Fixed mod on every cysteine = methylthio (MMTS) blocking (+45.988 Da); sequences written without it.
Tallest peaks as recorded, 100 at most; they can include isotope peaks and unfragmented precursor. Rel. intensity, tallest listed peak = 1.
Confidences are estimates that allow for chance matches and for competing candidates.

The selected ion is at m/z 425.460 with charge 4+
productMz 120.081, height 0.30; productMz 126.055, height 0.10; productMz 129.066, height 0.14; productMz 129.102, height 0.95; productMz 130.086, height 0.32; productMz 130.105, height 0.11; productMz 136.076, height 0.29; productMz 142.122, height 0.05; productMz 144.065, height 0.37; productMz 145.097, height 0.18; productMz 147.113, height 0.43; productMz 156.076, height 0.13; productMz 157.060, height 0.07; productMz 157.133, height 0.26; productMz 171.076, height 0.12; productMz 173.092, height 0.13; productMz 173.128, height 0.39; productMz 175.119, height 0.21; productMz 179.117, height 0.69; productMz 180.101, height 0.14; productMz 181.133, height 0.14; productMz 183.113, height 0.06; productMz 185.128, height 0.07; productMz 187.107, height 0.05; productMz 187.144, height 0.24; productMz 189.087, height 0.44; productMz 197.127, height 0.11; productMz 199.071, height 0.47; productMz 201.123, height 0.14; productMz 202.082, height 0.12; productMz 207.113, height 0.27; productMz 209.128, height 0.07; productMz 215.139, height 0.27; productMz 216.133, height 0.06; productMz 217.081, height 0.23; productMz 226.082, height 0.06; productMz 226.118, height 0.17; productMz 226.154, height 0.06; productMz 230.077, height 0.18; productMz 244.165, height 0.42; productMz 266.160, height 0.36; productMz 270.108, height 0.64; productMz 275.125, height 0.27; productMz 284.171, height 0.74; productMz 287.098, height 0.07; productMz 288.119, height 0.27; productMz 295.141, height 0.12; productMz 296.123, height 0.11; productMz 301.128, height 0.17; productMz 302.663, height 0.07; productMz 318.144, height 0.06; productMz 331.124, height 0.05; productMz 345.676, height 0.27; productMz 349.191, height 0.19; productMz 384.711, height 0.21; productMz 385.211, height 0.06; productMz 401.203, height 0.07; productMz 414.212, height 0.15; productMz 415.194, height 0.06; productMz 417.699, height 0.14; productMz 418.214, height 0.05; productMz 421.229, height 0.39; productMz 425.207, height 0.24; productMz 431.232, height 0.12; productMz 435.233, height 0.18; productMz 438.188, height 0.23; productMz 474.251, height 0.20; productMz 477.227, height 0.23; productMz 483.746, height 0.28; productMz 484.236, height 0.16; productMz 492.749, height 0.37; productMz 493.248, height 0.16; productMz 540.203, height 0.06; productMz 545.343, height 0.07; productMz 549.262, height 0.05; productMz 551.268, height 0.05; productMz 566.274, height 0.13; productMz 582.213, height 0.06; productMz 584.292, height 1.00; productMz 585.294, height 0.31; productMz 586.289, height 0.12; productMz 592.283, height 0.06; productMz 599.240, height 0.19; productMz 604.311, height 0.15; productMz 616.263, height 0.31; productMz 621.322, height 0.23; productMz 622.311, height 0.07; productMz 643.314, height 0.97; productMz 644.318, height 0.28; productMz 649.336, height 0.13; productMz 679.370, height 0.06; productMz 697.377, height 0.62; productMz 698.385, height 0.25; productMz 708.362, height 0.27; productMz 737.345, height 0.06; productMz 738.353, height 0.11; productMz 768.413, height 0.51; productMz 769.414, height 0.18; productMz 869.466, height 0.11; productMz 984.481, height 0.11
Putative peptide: NSKNDGVDTAIYHHK (99%)
Mods: none
Measured neutral mass: 1697.811 Da
Order taken from the database: N1-S2, K3-G6
Fragment assignments: y(1)-H2O at 129.102, y(1)-NH3 at 130.086, y(1)-H2O iso1 at 130.105, imm(Y) at 136.076, y(1) at 147.113, b(2) at 202.082, y(2)-H2O at 266.160, int. DTA-H2O at 270.108, y(2) at 284.171, int. NDG at 287.098, int. DTA at 288.119, y(5)²⁺ at 349.191, y(6)²⁺ at 384.711, y(6)²⁺ iso1 at 385.211, int. DTAI at 401.203, int. IYH at 414.212, int. KNDG at 415.194, y(3) at 421.229, y(7)²⁺ at 435.233, int. YHH at 438.188, y(8)-H2O²⁺ at 483.746, y(8)-NH3²⁺ at 484.236, y(8)²⁺ at 492.749, y(8)²⁺ iso1 at 493.248, b(11)-H2O²⁺ at 549.262, int. IYHH at 551.268, y(4) at 584.292, y(4) iso1 at 585.294, b(6)-NH3 at 599.240, b(6) at 616.263, y(5) at 697.377, y(5) iso1 at 698.385, y(6) at 768.413, y(6) iso1 at 769.414, y(7) at 869.466, y(8) at 984.481

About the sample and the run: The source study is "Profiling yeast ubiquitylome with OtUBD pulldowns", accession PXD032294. Taxon: Saccharomyces cerevisiae. Protease: trypsin. The spectra were recorded on Q Exactive.